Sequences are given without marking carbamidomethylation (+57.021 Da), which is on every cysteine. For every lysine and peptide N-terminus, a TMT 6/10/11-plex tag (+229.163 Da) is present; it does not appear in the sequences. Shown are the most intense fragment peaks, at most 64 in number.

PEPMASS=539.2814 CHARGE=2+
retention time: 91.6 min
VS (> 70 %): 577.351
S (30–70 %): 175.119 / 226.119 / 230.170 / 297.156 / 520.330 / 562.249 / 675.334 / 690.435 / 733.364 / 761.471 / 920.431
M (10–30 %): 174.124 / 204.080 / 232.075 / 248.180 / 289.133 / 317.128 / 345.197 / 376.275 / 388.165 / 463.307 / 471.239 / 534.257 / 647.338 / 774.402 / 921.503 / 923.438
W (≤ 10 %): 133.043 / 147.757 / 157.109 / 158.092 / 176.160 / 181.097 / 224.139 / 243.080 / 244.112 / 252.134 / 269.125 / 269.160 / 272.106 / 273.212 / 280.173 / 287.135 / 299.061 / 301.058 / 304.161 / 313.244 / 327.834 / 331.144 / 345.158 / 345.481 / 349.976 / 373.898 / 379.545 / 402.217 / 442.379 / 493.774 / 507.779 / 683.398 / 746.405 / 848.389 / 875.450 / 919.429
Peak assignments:
175.119,y1
304.161,y2
733.364,y6
345.197,b1
402.217,b2
562.249,b3
675.334,b4
774.402,b5
157.109,y1-H2O
158.092,y1-NH3
287.135,y2-NH3
534.257,a3
647.338,a4
746.405,a5
331.144,internal GCI
133.043,Imm-C(cam)
230.170,intact tag
Possible peptides: {"DGCIVER": "98%"}
Modified residues: only the fixed ones | Chemical formula: C41[13C]4H77N12[15N]O15S | Mass error: -0.5 ppm | Bond coverage: 6 of 6 | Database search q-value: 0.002 | Residues the ladder does not order: none

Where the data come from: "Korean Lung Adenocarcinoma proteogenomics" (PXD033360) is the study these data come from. Biological source: Homo sapiens. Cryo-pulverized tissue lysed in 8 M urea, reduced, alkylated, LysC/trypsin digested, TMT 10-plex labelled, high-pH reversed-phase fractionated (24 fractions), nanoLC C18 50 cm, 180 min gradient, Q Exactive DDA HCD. Recorded for this sample: material: lung tissue; clinical group: never-smoker lung adenocarcinoma without EGFR or ALK alteration; extract: tryptic peptides, high-pH reversed-phase fraction, global proteome; fraction: 10. The peptides result from digestion with trypsin. Note that the data were acquired on Q Exactive with HCD fragmentation.